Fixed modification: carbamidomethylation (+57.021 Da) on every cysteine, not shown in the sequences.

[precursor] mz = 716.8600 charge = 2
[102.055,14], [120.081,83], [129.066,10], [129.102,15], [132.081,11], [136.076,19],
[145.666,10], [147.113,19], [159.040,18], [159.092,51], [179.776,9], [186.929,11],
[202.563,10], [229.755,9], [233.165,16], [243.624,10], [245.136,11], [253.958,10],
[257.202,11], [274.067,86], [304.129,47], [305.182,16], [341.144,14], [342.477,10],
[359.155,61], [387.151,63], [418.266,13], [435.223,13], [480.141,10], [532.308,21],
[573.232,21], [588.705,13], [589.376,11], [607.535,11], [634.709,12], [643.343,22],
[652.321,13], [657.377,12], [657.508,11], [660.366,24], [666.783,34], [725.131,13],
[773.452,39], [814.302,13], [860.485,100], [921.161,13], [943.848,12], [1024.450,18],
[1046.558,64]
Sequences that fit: {"[Carbamyl]-DDLWSIQNLGTK": "99%"}
Formula: C62H97N17O22
Error: +4.2 ppm
Share of listed intensity explained: 55%
Backbone bonds with an ion: 10 of 11
Taxon: Homo sapiens
Measured neutral mass: 1431.705 Da
Order not fixed by the main ion series: G10-T11
Matched peaks: {"147.113": "y1 +K", "305.182": "y3 +GT", "418.266": "y4 +L", "532.308": "y5 +N", "660.366": "y6 +Q", "773.452": "y7 +I", "860.485": "y8 +S", "1046.558": "y9 +W", "159.040": "b1 +[Carbamyl]-D", "274.067": "b2 +D", "387.151": "b3 +L", "573.232": "b4 +W", "129.102": "y1-H2O", "643.343": "y6-NH3", "359.155": "a3", "159.092": "immonium W"}

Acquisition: This one is from Homo sapiens. The sample: method: Q Exactive. The protease here was trypsin. Fragmentation was carried out by HCD.